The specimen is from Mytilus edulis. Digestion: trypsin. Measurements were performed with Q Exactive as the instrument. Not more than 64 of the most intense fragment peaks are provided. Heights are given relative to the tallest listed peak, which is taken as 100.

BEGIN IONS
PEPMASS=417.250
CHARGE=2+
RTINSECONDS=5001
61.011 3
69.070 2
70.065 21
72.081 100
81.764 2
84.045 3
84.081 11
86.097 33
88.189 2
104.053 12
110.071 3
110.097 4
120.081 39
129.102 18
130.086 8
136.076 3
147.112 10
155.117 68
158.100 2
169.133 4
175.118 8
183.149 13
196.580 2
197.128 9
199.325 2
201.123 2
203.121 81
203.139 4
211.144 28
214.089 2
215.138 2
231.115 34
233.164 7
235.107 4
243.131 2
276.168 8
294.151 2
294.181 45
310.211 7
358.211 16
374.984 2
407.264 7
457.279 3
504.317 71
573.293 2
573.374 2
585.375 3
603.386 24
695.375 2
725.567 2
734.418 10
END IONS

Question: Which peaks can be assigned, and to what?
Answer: 147.112 [y1 +K], 294.181 [y2 +F], 407.264 [y3 +L], 504.317 [y4 +P], 603.386 [y5 +V], 734.418 [y6 +M], 231.115 [b2 +VM], 129.102 [y1-H2O], 130.086 [y1-NH3], 276.168 [y2-H2O], 203.121 [a2], 169.133 [internal-VP-CO], 183.149 [internal-PL-CO], 197.128 [internal-VP], 211.144 [internal-PL], 310.211 [internal-VPL], 358.211 [internal-PLF], 457.279 [internal-VPLF], 70.065 [imm(P)], 72.081 [imm(V)], 84.081 [imm(K-NH3)], 86.097 [imm(L/I)], 104.053 [imm(M)], 120.081 [imm(F)]

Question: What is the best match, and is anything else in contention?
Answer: VMVPLFK (99%)

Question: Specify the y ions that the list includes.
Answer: y1, y2, y3, y4, y5 and y6.

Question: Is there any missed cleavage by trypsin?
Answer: There are none.